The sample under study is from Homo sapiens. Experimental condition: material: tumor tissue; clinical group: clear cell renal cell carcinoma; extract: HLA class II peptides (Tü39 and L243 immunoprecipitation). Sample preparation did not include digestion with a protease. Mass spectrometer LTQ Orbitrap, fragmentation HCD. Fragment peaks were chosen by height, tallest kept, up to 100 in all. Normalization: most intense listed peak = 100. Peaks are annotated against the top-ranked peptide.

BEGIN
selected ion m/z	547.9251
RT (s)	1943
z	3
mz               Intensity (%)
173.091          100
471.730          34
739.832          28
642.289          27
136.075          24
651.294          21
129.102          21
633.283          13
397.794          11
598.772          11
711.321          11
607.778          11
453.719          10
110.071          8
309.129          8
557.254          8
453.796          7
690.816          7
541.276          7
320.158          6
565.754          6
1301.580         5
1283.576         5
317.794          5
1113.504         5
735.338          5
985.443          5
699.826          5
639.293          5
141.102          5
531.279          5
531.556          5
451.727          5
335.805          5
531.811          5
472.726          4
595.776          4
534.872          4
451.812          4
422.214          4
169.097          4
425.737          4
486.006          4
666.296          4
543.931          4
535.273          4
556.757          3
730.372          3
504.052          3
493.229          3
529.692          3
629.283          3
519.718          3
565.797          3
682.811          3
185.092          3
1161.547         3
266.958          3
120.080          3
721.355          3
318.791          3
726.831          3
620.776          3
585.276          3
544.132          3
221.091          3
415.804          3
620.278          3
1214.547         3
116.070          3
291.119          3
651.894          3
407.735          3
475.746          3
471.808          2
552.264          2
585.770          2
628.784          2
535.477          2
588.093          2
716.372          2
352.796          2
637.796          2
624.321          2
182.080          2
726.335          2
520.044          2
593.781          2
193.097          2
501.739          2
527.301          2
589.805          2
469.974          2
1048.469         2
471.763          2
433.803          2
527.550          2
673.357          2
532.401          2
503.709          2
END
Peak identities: 173.091 = y2 +PG; 309.129 = b3 +NGH; 422.214 = b4 +L; 585.276 = b5 +Y; 985.443 = b8 +RED; 493.229 = b8++; 1113.504 = b9 +Q; 557.254 = b9++; 1214.547 = b10 +T; 607.778 = b10++; 1301.580 = b11 +S; 651.294 = b11++; 699.826 = b12++ +P; 735.338 = b13++ +A; 291.119 = b3-H2O; 598.772 = b10-H2O++; 1283.576 = b11-H2O; 642.289 = b11-H2O++; 690.816 = b12-H2O++; 726.335 = b13-H2O++; 726.831 = b13-NH3++; 141.102 = internal-PA-CO; 169.097 = internal-PA; 185.092 = internal-SP; 110.071 = H immonium; 136.075 = Y immonium
Ranking: {"NGHLYREDQTSPAPG": 0.99}
Modified residues: none
Molecular formula: C69H104N22O25
Calculated monoisotopic mass: 1640.7543 Da
Error: -0.5 ppm
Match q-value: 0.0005
Species: Homo sapiens
Order not shown by the fragments: N1-H3, R6-D8, P14-G15